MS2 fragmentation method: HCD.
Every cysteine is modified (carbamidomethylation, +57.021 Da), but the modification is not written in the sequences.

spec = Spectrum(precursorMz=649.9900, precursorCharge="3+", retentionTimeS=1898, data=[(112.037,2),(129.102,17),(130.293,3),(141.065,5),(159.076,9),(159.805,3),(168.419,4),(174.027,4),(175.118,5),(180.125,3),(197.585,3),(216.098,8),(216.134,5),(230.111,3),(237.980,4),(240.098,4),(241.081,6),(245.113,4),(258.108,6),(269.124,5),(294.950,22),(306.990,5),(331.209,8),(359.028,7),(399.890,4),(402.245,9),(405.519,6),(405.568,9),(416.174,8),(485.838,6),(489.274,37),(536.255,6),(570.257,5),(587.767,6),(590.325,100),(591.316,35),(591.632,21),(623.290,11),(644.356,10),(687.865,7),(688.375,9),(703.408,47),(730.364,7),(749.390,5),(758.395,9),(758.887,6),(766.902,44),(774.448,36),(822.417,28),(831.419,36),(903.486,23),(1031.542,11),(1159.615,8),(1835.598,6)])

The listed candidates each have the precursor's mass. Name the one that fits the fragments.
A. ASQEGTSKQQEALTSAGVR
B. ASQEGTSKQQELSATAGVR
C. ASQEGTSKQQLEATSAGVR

(A)
Series b and y, matched ions: 19 for A, 14 for B and 15 for C.

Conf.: 90%
Assignments:
- b2-H2O, 141.065
- b2, 159.076
- y1, 175.118
- internal SQ, 216.098
- internal SK, 216.134
- internal QE-CO, 230.111
- internal QE-H2O, 240.098
- internal QE, 258.108
- b3-H2O, 269.124
- y3, 331.209
- y4, 402.245
- b4, 416.174
- y5, 489.274
- b11++, 587.767
- y6, 590.325
- b12++, 623.290
- y12++, 644.356
- y13++, 687.865
- y7, 703.408
- b14++, 730.364
- y15-NH3++, 758.395
- y15++, 766.902
- y8, 774.448
- y16-H2O++, 822.417
- y16++, 831.419
- y9, 903.486
- y10, 1031.542
- y11, 1159.615